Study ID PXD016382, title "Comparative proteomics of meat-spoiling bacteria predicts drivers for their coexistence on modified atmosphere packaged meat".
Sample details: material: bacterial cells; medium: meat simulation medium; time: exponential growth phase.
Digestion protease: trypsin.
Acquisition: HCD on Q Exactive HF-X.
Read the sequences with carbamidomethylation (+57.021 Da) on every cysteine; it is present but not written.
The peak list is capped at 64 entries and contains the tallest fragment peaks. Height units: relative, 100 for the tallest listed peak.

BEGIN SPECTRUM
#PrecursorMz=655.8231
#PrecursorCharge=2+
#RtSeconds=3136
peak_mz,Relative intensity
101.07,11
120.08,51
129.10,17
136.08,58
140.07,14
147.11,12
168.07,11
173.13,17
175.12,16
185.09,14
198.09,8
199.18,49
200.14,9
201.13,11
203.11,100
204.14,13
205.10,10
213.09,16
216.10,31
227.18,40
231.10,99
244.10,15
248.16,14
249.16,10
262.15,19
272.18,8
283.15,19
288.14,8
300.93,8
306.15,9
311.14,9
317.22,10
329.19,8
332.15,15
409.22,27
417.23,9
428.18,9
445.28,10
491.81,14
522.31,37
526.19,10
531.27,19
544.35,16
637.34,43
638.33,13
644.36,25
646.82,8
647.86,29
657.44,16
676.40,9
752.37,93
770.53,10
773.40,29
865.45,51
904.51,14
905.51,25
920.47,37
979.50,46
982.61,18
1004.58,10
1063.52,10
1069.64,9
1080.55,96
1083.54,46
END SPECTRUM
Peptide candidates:
* TETNLDDLFSR	0.99
Molecular formula: C55H87N15O22
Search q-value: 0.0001
Protein match: SPJ_0845 family protein (RAK27_05985, A0AAW9JZY5)
Location: 13-23
Identified fragments:
  175.12 y1 +R
  262.15 y2 +S
  409.22 y3 +F
  522.31 y4 +L
  637.34 y5 +D
  752.37 y6 +D
  865.45 y7 +L
  979.50 y8 +N
  1080.55 y9 +T
  231.10 b2 +TE
  332.15 b3 +T
  1063.52 y9-17
  213.09 b2-18
  428.18 b4-18
  203.11 a2
  646.82 precursor-18(2+)
  198.09 int. TN-18
  216.10 int. TN
  329.19 int. TNL
  120.08 imm F